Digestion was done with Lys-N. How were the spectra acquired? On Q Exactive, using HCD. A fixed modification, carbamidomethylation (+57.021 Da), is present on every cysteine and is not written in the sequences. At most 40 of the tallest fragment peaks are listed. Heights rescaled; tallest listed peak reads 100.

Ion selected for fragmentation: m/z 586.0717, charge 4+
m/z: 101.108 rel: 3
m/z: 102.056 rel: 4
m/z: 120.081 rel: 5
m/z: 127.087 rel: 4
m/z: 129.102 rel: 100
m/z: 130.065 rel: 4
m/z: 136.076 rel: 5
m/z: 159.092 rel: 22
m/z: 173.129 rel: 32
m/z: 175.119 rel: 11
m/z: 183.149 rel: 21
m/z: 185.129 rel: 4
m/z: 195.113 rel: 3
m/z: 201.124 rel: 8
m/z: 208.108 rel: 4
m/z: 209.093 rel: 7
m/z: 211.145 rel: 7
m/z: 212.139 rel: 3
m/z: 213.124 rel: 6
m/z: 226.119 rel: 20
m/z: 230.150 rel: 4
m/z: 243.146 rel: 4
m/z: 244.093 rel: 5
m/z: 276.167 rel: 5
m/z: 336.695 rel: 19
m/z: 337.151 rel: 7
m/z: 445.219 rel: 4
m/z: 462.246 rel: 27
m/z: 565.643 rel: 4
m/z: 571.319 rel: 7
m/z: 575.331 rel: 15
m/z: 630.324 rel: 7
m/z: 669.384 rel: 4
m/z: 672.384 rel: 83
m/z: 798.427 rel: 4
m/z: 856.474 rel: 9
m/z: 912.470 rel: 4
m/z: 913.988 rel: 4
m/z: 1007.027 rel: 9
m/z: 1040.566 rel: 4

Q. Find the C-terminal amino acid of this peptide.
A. R, that is, arginine.

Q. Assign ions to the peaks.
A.
175.12 → y1 +R
276.17 → y2 +T
462.25 → y3 +W
575.33 → y4 +I
672.38 → y5 +P
336.70 → y5 2+
856.47 → y13 2+
571.32 → y13 3+
913.99 → y14 2+ +D
1007.03 → y15 2+ +W
230.15 → b2 +KT
630.32 → b5 +VWD
445.22 → y3-NH3
212.14 → b2-H2O
213.12 → b2-NH3
101.11 → a1
173.13 → int TV-CO
183.15 → int PI-CO
201.12 → int TV
211.15 → int PI
243.15 → int NK
244.09 → int NE
102.06 → imm(E)
159.09 → imm(W)

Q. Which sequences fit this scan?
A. KTVWDWRLVNENKPIWTR
ID confidence: very strong, 99%

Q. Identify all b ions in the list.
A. b2 and b5.

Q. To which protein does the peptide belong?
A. HATPase_c domain-containing protein (A0A1I8IB98), residues 328 to 345 (shared; other genes: 11).

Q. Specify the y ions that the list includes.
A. y1, y2, y3, y4, y5, y13, y14 and y15.